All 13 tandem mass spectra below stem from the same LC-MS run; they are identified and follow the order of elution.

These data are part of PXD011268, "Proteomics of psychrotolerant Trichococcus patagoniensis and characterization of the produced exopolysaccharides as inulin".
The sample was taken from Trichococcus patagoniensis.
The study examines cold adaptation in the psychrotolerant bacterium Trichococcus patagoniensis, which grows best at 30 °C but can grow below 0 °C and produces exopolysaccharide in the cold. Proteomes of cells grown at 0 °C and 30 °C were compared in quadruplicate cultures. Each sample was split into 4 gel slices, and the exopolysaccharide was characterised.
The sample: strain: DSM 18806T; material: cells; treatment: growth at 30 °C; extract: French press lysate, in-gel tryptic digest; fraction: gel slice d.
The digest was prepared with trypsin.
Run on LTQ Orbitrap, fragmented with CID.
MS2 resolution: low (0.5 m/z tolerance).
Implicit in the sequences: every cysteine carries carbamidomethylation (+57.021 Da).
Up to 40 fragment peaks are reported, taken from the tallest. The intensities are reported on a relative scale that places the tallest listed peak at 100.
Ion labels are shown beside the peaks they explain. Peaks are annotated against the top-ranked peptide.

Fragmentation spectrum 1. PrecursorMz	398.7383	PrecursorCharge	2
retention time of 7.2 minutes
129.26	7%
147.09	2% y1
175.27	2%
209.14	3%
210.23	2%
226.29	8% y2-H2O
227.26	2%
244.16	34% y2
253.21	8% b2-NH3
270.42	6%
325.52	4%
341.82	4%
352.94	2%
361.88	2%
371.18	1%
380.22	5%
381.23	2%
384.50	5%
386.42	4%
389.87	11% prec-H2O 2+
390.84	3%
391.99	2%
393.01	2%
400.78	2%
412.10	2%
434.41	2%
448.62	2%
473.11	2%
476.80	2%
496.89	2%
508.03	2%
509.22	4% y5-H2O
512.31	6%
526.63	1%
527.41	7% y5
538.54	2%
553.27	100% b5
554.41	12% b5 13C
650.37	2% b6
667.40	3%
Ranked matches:
#1 LRPGEPK | good, 95%
Matched intensity: 69%
Bond coverage: 3 of 6
Stretches of unproven order: L1-R2, P3-E5

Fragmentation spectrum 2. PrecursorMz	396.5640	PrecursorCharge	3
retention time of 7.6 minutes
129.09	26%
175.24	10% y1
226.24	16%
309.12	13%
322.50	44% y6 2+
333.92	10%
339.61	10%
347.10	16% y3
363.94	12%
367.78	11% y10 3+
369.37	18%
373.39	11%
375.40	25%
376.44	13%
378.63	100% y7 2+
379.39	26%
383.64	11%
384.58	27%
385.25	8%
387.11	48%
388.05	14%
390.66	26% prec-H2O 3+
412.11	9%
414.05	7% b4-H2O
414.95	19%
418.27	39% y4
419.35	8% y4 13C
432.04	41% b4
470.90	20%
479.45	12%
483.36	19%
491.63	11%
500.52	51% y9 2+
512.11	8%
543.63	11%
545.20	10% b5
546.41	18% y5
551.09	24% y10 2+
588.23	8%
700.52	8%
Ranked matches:
#1 STKDIPKATAR | firm, 99%
Matched intensity: 49%
Bond coverage: 8 of 10
Stretches of unproven order: K3-D4, T9-A10

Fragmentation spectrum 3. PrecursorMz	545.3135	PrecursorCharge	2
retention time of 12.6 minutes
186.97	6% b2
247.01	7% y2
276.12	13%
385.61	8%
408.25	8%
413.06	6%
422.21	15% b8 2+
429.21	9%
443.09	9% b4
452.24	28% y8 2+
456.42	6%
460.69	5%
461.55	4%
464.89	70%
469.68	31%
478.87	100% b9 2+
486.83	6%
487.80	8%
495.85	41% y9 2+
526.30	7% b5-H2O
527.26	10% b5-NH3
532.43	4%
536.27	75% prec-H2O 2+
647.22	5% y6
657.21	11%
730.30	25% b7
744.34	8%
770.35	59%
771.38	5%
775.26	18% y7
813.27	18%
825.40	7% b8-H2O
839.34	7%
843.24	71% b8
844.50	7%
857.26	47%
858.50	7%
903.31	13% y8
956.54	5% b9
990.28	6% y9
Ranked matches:
#1 VSKKTGEIID | firm, 99%
Matched intensity: 56%
Bond coverage: 7 of 9
Stretches of unproven order: T5-E7

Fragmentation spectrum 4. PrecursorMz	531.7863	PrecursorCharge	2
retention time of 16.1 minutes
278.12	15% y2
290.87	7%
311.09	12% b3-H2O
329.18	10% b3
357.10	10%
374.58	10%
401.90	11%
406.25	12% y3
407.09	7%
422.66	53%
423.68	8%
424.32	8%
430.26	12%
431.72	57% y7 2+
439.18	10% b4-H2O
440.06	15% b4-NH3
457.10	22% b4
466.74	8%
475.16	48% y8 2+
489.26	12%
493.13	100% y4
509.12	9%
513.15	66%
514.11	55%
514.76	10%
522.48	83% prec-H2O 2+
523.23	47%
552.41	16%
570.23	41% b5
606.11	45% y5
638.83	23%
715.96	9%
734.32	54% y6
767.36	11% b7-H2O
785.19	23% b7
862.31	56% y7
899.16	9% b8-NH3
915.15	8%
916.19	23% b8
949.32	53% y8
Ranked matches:
#1 ISQQLSQMK | firm, 99%
Matched intensity: 64%
Bond coverage: 8 of 8
Stretches of unproven order: none

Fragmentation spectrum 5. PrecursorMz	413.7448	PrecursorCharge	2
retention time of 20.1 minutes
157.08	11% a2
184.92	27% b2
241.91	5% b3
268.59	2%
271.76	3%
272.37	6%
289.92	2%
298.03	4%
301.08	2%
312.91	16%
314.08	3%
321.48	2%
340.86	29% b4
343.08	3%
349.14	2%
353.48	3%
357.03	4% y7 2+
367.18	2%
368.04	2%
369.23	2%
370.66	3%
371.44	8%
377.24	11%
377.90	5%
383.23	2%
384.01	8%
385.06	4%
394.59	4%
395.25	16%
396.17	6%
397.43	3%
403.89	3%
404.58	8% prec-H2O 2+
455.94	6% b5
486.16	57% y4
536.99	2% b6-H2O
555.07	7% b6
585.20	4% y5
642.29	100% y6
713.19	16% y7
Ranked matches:
#1 IAGVDVPR | firm, 99%
Matched intensity: 69%
Bond coverage: 6 of 7
Stretches of unproven order: P7-R8

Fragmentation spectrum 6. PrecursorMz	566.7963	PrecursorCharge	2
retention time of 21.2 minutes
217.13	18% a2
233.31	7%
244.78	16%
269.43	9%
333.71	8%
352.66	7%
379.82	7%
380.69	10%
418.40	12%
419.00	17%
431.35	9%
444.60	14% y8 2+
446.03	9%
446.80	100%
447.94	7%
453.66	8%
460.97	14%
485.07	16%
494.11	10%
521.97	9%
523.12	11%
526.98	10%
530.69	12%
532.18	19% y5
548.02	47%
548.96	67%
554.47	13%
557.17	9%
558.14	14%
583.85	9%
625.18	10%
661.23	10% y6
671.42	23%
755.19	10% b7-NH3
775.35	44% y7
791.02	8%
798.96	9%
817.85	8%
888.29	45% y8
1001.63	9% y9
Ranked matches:
#1 MLINEGNVSR | firm, 99%
Matched intensity: 24%
Bond coverage: 5 of 9
Stretches of unproven order: G6-R10

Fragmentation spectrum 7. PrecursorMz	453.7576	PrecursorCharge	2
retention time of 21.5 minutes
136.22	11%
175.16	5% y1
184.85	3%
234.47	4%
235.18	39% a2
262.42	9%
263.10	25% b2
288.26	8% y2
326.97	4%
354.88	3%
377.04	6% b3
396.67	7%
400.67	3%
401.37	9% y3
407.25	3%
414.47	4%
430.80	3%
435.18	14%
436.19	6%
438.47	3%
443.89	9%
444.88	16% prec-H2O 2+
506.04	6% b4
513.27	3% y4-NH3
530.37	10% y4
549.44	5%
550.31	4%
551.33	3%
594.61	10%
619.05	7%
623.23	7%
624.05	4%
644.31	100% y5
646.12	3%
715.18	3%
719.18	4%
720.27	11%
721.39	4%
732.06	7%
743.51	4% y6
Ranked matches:
#1 YVNEIIR | firm, 99%
Matched intensity: 59%
Bond coverage: 6 of 6
Stretches of unproven order: none

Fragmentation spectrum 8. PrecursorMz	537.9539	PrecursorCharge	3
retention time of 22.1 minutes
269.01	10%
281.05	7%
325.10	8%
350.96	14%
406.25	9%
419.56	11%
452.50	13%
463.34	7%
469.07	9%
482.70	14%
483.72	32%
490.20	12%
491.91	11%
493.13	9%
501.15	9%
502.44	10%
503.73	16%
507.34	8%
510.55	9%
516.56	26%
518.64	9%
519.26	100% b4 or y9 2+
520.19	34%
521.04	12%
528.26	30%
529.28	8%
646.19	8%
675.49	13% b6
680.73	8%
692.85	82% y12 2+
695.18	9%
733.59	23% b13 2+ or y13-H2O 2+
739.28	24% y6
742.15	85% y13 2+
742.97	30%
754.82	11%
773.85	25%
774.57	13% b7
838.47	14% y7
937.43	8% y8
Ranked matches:
#1 KVYQGVVVSDKM(ox)DK | firm, 99%
Matched intensity: 46%
Bond coverage: 5 of 13
Stretches of unproven order: Y3-V6, S9-K14

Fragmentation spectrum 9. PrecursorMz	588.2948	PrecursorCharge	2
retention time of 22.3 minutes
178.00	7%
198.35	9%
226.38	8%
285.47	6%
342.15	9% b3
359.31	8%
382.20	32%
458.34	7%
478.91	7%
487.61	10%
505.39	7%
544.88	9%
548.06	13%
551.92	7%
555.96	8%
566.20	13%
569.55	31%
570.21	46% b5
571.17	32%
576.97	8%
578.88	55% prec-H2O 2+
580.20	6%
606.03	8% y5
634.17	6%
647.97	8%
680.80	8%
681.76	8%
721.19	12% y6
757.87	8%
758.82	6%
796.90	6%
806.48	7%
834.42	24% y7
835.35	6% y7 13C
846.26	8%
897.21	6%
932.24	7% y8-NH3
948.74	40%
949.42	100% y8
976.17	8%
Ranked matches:
#1 LIDLDNSEEK | good, 90%
Matched intensity: 44%
Bond coverage: 4 of 9
Stretches of unproven order: N6-K10

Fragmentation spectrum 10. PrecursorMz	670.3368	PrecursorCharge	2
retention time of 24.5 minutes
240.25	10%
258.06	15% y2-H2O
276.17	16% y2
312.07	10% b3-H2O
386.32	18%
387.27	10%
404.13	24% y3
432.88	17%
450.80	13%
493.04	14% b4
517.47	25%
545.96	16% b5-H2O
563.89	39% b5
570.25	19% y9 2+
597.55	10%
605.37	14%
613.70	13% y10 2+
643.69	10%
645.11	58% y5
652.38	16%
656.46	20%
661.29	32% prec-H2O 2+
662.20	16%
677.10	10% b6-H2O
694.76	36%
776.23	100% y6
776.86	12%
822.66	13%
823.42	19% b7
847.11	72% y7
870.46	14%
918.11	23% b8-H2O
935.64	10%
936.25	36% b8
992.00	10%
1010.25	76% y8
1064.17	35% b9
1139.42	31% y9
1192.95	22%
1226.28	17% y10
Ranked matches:
#1 LSEYAMQLQEK | firm, 99%
Matched intensity: 70%
Bond coverage: 9 of 10
Stretches of unproven order: E10-K11

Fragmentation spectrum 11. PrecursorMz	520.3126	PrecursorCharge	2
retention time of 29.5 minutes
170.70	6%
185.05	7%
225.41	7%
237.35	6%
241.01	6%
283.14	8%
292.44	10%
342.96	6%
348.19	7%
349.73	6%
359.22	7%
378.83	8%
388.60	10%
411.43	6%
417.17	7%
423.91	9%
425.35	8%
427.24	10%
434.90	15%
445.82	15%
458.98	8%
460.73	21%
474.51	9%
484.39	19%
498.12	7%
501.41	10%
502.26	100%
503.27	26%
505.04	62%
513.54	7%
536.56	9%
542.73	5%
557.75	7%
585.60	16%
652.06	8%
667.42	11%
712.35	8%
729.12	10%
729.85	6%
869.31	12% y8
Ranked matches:
#1 AVELGLNVPK | good, 85%
#2 something else | speculative, 15%
Matched intensity: 2%
Bond coverage: 1 of 9
Stretches of unproven order: A1-V2, E3-K10

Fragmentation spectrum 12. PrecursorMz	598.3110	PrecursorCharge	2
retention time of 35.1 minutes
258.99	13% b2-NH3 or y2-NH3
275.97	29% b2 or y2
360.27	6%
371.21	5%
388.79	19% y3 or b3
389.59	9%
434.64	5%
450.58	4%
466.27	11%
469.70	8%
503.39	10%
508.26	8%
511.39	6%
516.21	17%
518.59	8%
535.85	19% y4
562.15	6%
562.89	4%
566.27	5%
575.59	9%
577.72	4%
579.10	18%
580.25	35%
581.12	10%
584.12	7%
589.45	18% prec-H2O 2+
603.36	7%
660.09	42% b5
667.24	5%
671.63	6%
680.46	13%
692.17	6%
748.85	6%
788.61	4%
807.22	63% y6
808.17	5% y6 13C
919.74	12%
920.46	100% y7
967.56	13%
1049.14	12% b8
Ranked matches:
#1 M(ox)KIRDM(ox)LEK | good, 85%
#2 something else | speculative, 15%
Matched intensity: 55%
Bond coverage: 4 of 8
Stretches of unproven order: M1-K2, R4-D5, M6-E8

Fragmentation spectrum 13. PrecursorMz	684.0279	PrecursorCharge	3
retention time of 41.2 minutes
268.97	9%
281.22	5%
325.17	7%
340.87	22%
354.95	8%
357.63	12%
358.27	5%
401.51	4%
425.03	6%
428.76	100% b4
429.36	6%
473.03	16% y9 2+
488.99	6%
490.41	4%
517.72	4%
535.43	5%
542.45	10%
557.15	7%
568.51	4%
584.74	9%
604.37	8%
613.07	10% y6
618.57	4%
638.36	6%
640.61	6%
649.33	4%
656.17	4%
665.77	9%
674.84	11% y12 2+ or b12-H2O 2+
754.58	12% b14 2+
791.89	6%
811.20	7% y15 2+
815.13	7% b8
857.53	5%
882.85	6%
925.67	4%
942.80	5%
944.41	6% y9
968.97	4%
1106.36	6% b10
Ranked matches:
#1 TVDLSSVLYQPYAAPNVGR | good, 90%
Matched intensity: 46%
Bond coverage: 5 of 18
Stretches of unproven order: T1-L4, S5-L8, Y9-Q10, P11-A13, P15-R19